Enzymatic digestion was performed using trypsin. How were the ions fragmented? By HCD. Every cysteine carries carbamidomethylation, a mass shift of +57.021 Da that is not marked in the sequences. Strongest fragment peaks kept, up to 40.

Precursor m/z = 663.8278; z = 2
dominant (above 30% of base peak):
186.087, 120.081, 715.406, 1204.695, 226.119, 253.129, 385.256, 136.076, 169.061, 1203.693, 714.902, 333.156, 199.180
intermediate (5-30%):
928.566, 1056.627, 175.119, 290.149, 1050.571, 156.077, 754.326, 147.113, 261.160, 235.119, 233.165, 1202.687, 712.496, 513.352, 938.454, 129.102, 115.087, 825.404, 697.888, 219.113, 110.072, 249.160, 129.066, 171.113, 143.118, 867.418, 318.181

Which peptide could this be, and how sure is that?
1. VAFAALCLNNPH, 90%

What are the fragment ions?
imm(H) = 110.07, imm(F) = 120.08, a2 = 143.12, y1 = 156.08, b2 = 171.11, y2-18 = 235.12, y2 = 253.13, internal AFA = 290.15, b3 = 318.18, y6 = 754.33, y7 = 867.42, y8 = 938.45